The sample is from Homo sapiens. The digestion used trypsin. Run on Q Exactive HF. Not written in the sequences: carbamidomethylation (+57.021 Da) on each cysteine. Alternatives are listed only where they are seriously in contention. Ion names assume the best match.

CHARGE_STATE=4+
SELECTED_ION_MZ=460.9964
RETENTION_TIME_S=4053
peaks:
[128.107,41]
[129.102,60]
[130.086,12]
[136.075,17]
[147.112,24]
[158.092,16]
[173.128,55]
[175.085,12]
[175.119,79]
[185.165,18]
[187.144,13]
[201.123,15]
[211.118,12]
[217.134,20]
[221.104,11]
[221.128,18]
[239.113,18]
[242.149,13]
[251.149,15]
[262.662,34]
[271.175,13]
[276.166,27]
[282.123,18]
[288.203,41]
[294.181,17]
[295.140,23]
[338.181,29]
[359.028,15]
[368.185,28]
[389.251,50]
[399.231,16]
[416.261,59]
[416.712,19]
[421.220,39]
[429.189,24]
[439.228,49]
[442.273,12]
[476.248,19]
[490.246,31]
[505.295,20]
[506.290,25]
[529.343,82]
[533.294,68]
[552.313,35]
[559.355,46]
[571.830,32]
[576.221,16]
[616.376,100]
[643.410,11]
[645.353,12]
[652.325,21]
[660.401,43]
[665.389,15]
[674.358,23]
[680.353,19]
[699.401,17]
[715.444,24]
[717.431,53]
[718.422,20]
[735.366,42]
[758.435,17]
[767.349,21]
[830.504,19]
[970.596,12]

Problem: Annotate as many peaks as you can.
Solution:
175.119 y1 +R
288.203 y2 +L
416.261 y3 +Q
529.343 y4 +L
616.376 y5 +S
715.444 y6 +V
533.294 b5
735.366 b6 +W(+15.99)
368.185 b6(2+)
416.712 b7(2+) +P
490.246 b8(2+) +F
158.092 y1-NH3
271.175 y2-NH3
399.231 y3-NH3
211.118 b2-NH3
505.295 a5

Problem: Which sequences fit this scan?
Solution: ARPHAW(+15.99)PFM(+15.99)VSLQLR [90%]

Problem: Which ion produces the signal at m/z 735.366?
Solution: What appears at m/z 735.366 is b6, namely the first 6 residues (ARPHAW), charge 1+.

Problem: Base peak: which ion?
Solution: m/z 616.376 represents y5, namely the last 5 residues (SLQLR), charge 1+.

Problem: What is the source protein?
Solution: Neutrophil elastase (ELANE, P08246), residues 36 to 50.

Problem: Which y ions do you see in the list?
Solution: y1, y2, y3, y4, y5 and y6.